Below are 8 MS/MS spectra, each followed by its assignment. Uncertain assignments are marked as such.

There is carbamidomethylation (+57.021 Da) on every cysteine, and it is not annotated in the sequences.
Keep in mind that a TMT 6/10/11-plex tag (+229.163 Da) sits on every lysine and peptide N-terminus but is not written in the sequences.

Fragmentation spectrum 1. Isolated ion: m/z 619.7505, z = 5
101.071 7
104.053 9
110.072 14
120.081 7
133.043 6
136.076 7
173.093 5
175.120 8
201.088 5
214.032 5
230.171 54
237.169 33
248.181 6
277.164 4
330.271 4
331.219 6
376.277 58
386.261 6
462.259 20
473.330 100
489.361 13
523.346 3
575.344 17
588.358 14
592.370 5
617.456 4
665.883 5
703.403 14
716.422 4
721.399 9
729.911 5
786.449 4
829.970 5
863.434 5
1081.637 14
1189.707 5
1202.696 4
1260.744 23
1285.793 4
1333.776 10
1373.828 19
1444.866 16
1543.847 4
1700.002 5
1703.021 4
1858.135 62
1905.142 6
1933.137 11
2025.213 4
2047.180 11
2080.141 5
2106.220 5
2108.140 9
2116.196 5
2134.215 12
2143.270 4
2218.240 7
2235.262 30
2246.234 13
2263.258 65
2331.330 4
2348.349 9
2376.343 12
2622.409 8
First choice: TMLQCLKQNKNSELMDPK
ID confidence: almost certain, 99%
Calculated monoisotopic mass: 3093.7160 Da
Protein match: Golgi apparatus protein 1 (GLG1, Q92896)
Species: Homo sapiens
Annotation:
m/z 473.330: y2
m/z 2263.258: b13
m/z 376.277: y1
m/z 230.171: tag ion
m/z 237.169: y2^2+
m/z 2235.262: a13
m/z 462.259: b2
m/z 575.344: b3
m/z 703.403: b4
m/z 588.358: y3
m/z 2246.234: b13-17
m/z 2376.343: b14
m/z 2134.215: b12
m/z 2047.180: b11
m/z 1933.137: b10
m/z 1333.776: b7
m/z 104.053: Imm-M
m/z 2348.349: a14
m/z 2622.409: b16
m/z 101.071: Imm-Q
m/z 331.219: b1
m/z 133.043: Imm-C(cam)
m/z 1905.142: a10
m/z 2116.196: b12-18
m/z 2106.220: a12
m/z 863.434: b5

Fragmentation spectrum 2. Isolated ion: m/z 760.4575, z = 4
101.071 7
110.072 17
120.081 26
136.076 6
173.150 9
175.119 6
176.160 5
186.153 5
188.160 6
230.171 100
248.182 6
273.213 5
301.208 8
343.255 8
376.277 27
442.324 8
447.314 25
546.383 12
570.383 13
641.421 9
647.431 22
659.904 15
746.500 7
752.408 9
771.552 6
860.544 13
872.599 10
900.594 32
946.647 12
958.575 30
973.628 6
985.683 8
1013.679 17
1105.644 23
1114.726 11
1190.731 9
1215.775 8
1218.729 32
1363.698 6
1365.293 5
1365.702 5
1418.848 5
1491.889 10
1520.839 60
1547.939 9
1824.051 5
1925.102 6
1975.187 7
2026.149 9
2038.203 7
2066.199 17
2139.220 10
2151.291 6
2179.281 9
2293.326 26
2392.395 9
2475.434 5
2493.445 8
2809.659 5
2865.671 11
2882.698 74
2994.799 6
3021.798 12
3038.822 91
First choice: ALKEITTFEGCKINVTVAK
ID confidence: almost certain, 99%
Calculated monoisotopic mass: 3037.8021 Da
Protein match: RNA-binding protein 28 (RBM28, Q9NW13)
Species: Homo sapiens
Annotation:
m/z 230.171: tag ion
m/z 3038.822: precursor
m/z 900.594: b4
m/z 376.277: y1
m/z 2293.326: b14
m/z 120.081: Imm-F
m/z 447.314: y2
m/z 647.431: y4
m/z 1013.679: b5
m/z 2066.199: b12
m/z 860.544: y6
m/z 546.383: y3
m/z 1114.726: b6
m/z 2139.220: y15
m/z 1491.889: b9
m/z 872.599: a4
m/z 2392.395: b15
m/z 2179.281: b13
m/z 1547.939: y10
m/z 2026.149: y14
m/z 301.208: b1
m/z 1215.775: b7
m/z 985.683: a5
m/z 2493.445: b16
m/z 2038.203: a12
m/z 746.500: y5
m/z 771.552: b3
m/z 1925.102: y13
m/z 973.628: y7
m/z 2151.291: a13
m/z 1824.051: y12
m/z 2475.434: b16-18
m/z 273.213: a1

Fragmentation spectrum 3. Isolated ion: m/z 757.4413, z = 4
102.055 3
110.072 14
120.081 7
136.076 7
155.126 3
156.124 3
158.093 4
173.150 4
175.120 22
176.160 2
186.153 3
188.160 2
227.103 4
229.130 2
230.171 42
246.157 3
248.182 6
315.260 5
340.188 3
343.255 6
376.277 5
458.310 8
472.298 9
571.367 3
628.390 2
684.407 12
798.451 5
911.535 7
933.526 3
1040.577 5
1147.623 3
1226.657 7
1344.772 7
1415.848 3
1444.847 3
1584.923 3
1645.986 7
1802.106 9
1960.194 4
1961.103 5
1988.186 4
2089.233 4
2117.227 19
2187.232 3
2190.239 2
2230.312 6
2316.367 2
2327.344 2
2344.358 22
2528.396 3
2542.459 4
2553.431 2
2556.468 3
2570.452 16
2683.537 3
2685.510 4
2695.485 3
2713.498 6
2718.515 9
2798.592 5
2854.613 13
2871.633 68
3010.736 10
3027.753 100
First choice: LEVGMKNNVKWELNPEIVAR
ID confidence: almost certain, 99%
Calculated monoisotopic mass: 3025.7355 Da
Protein match: Large ribosomal subunit protein bL9m (MRPL9, Q9BYD2)
Species: Homo sapiens
Annotation:
m/z 230.171: tag ion
m/z 175.120: y1
m/z 684.407: y6
m/z 472.298: b2
m/z 458.310: y4
m/z 911.535: y8
m/z 1344.772: b8
m/z 1226.657: y10
m/z 343.255: b1
m/z 798.451: y7
m/z 315.260: a1
m/z 1040.577: y9
m/z 158.093: y1-17
m/z 102.055: Imm-E
m/z 246.157: y2
m/z 571.367: b3
m/z 628.390: b4
m/z 229.130: y2-17

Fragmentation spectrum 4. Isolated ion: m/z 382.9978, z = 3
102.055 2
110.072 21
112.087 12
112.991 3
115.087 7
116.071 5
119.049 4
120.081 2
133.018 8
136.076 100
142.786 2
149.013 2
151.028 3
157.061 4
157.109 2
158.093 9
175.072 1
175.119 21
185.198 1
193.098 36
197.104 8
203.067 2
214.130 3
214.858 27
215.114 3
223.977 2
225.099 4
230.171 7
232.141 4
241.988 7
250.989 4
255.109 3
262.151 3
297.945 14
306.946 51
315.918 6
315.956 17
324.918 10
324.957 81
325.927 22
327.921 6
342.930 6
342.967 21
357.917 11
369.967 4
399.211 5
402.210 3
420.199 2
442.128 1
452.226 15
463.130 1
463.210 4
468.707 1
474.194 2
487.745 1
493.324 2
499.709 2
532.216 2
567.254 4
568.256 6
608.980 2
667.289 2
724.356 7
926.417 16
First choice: unknown

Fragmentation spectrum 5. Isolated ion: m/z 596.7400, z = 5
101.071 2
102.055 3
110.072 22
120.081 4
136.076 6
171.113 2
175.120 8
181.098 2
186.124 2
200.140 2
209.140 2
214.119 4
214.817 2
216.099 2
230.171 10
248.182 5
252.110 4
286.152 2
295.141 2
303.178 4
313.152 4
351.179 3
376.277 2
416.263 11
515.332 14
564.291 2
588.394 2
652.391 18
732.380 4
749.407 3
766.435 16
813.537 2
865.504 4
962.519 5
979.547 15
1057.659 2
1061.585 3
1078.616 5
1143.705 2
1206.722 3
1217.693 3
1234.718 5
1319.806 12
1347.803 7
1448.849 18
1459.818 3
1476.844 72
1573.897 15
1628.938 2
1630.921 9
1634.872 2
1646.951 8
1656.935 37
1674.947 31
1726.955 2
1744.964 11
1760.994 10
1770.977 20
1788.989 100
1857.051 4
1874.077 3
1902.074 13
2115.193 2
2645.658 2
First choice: SKRPFCIEPTNIVNVNHVIQR
ID confidence: almost certain, 99%
Calculated monoisotopic mass: 2978.6642 Da
Protein match: Neutral amino acid transporter 9 (SLC38A9, Q8NBW4)
Species: Homo sapiens
Annotation:
m/z 1788.989: b11
m/z 1476.844: b8
m/z 1656.935: b10-18
m/z 1674.947: b10
m/z 110.072: Imm-H
m/z 1770.977: b11-18
m/z 1448.849: a8
m/z 652.391: y5
m/z 766.435: y6
m/z 1573.897: b9
m/z 979.547: y8
m/z 515.332: y4
m/z 1902.074: b12
m/z 1319.806: a7
m/z 416.263: y3
m/z 230.171: tag ion
m/z 1760.994: a11
m/z 175.120: y1
m/z 1646.951: a10
m/z 1347.803: b7
m/z 1078.616: y9
m/z 962.519: y8-17
m/z 1234.718: b6
m/z 313.152: int(PTN)
m/z 865.504: y7
m/z 252.110: int(NH)
m/z 303.178: y2
m/z 120.081: Imm-F
m/z 214.119: int(VN)
m/z 351.179: int(VNH)
m/z 1206.722: a6
m/z 749.407: y6-17
m/z 1459.818: b8-17
m/z 1874.077: a12
m/z 1217.693: b6-17
m/z 102.055: Imm-E
m/z 1061.585: y9-17
m/z 186.124: int(VN-28)
m/z 1057.659: b5-17
m/z 286.152: y2-17
m/z 813.537: b3-17
m/z 295.141: int(PTN-18)
m/z 101.071: Imm-Q
m/z 216.099: int(TN)
m/z 2115.193: b14

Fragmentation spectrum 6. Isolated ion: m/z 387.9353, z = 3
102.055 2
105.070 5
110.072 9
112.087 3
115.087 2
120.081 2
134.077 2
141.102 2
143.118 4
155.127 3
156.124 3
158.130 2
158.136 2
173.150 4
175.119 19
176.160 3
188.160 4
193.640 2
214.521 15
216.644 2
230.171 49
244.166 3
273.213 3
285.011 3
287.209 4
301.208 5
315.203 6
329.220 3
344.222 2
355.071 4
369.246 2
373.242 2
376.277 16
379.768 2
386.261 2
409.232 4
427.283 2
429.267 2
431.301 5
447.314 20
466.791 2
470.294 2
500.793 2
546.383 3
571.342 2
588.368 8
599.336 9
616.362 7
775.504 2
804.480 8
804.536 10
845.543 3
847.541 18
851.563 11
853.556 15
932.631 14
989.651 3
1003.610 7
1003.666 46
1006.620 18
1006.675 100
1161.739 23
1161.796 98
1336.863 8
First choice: not identified

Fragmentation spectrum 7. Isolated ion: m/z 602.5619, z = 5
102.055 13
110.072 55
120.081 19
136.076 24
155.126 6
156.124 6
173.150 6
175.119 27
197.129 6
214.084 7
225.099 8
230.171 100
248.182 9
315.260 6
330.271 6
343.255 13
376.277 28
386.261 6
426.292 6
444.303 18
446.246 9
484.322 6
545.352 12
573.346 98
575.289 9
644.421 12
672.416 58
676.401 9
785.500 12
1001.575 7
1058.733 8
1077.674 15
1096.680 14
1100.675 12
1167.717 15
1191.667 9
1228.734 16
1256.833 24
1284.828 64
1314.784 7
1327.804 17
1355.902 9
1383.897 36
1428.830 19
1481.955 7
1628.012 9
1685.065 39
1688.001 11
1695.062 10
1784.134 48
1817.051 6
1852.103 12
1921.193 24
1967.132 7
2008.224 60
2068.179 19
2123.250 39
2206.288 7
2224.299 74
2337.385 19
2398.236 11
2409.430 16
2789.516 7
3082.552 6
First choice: LTEVLTDSHVKVQKAGQQALR
ID confidence: almost certain, 99%
Calculated monoisotopic mass: 3007.7751 Da
Protein match: Stalled ribosome sensor GCN1 (GCN1, Q92616)
Species: Homo sapiens
Annotation:
m/z 230.171: tag ion
m/z 573.346: b3
m/z 2224.299: y16
m/z 2008.224: y14
m/z 672.416: b4
m/z 110.072: Imm-H
m/z 1784.134: y12
m/z 1685.065: y11
m/z 2123.250: y15
m/z 175.119: y1
m/z 1921.193: y13
m/z 444.303: b2
m/z 1327.804: y10
m/z 1228.734: y9
m/z 102.055: Imm-E
m/z 343.255: b1
m/z 1100.675: y8
m/z 785.500: b5
m/z 545.352: a3
m/z 644.421: a4
m/z 225.099: int(SH)
m/z 2206.288: y16-18
m/z 1001.575: b7
m/z 426.292: b2-18
m/z 315.260: a1

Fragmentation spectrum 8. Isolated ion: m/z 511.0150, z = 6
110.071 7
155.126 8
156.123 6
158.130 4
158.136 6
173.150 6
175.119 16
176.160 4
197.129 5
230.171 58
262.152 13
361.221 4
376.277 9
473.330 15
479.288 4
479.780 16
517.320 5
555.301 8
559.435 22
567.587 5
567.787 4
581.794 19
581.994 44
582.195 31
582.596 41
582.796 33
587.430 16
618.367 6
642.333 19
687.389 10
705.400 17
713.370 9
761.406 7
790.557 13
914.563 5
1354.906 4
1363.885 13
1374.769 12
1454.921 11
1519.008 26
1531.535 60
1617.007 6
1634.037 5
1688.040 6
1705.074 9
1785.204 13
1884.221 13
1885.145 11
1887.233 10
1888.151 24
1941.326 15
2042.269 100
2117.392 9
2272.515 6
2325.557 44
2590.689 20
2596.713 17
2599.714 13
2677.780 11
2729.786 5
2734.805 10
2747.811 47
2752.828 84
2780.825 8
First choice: no confident match

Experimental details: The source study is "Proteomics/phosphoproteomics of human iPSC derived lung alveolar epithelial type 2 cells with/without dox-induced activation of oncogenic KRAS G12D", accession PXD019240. The biological material was derived from Homo sapiens. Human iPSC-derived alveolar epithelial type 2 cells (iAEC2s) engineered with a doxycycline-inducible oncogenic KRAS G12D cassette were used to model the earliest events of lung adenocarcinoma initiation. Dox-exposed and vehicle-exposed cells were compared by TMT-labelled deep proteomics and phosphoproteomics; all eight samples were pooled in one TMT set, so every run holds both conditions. Enzyme used for proteolysis: trypsin. Data were collected on Q Exactive HF-X. Charge deconvolution was applied to those fragments whose charge was readable.